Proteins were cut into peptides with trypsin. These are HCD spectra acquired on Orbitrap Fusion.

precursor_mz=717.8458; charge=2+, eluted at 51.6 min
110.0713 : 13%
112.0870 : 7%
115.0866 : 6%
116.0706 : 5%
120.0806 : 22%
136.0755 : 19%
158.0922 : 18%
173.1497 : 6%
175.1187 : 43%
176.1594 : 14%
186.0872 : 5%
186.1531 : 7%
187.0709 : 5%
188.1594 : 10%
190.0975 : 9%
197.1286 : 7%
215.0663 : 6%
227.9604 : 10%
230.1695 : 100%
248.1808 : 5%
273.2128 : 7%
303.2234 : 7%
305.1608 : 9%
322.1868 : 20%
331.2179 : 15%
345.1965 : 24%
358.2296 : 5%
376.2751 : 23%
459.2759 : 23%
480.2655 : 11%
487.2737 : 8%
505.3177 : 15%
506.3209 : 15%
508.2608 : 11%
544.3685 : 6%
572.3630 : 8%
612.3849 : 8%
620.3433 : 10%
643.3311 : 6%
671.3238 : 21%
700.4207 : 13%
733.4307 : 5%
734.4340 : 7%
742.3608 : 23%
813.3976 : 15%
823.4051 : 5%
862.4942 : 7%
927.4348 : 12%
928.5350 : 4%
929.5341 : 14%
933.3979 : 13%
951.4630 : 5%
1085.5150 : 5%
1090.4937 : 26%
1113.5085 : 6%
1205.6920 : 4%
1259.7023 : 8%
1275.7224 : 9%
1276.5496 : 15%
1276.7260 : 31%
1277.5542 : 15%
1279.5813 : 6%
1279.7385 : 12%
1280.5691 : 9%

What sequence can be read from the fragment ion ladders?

The neutral mass of the precursor (m/z 717.8458, 2+) is 1433.677 Da.

Here is the y series, read from the C-terminus and starting from water plus a proton (19.018):
y1 175.1187: +156.1009 = R
y2 322.1868: +147.0681 = F
y? 1090.4937: +768.3069 = residues not identified by this step
MH+ minus the last y ion: 344.19 = D with the terminal +229.16

b series, read from the N-terminus, starting from a proton (1.007):
b1 345.1965: +344.1892 = D with the terminal +229.16
b2 508.2608: +163.0643 = Y
b3 671.3238: +163.0630 = Y
b4 742.3608: +71.0370 = A
b5 813.3976: +71.0368 = A
b6 927.4348: +114.0372 = N
b? 1113.5085: +186.0737 = possibly W, or A + D, or E + G (order not shown)
From the final b ion to the whole peptide (MH+ minus water): 303.17 = possibly F + R (order not shown)

Combined: (+229.16)-DYYAAN[gap 186.0737]FR. These steps give only the mass of each gap.

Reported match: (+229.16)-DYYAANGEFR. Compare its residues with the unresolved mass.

186.0737 = GE (calculated 186.064)
Whole peptide: calculated 1433.678 Da, measured 1433.677.

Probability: 0.99
Assignments:
m/z 112.0870: Imm-R-NH3
m/z 120.0806: Imm-F
m/z 136.0755: Imm-Y
m/z 158.0922: y1-NH3
m/z 175.1187: y1
m/z 230.1695: intact tag
m/z 305.1608: y2-NH3
m/z 322.1868: y2
m/z 345.1965: b1
m/z 480.2655: a2
m/z 508.2608: b2
m/z 643.3311: a3
m/z 671.3238: b3
m/z 742.3608: b4
m/z 813.3976: b5
m/z 927.4348: b6
m/z 1085.5150: a8
m/z 1090.4937: y9
m/z 1113.5085: b8